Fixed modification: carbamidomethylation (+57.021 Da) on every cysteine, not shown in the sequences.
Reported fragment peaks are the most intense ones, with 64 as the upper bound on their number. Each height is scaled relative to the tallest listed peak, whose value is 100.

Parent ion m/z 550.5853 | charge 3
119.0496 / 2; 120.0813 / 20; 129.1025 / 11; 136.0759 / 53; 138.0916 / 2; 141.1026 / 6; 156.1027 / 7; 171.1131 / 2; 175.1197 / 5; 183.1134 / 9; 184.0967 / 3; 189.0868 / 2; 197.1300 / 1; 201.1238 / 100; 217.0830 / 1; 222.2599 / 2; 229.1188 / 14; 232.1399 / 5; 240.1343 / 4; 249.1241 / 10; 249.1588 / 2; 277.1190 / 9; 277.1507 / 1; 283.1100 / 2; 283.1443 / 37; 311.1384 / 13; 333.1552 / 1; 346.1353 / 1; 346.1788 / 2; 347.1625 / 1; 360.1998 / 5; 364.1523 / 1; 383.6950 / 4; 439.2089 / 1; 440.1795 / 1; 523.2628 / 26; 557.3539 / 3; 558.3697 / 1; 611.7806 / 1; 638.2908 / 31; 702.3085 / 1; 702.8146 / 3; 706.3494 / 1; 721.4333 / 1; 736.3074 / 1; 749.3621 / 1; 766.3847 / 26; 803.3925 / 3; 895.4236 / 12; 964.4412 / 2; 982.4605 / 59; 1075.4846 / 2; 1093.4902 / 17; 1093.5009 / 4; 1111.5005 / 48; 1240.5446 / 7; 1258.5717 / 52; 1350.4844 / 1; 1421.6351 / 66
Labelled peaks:
y_1 +R: 175.1197
y_2 +G: 232.1399
y_3 +Q: 360.1998
y_4 +Y: 523.2628
y_5 +D: 638.2908
y_6 +K: 766.3847
y_6++: 383.6950
y_7 +E: 895.4236
y_8 +S: 982.4605
y_9 +E: 1111.5005
y_10 +F: 1258.5717
y_11 +Y: 1421.6351
b_2 +DL: 229.1188
y_5-NH3++: 311.1384
y_6-NH3: 749.3621
y_7-H2O++: 439.2089
y_8-H2O: 964.4412
y_9-H2O: 1093.4902
y_11-NH3++: 702.8146
a_2: 201.1238
int. ES-CO: 189.0868
int. ES: 217.0830
int. FE-CO: 249.1241
int. FE: 277.1190
int. FES: 364.1523
int. YFE: 440.1795
immonium F: 120.0813
immonium Y: 136.0759
First choice: DLYFESEKDYQGR (99%)
Monoisotopic mass: 1648.7369 Da
Mass error: -1.7 ppm
From protein: GST C-terminal domain-containing protein (BJF96_g2439, A0A2J8DIH4)
Order not fixed by the main ion series: D1-L2

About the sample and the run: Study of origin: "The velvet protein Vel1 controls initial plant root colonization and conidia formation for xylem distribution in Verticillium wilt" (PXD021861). The material is from Verticillium dahliae JR2. Recorded for this sample: strain: JR2; material: mycelium; medium: potato dextrose medium; time: 72 h growth; extract: GFP-Trap affinity pull-down. Digest: trypsin. Instrument used: Q Exactive HF. Fragment m/z values are singly charged equivalents where a charge could be assigned, and as recorded otherwise.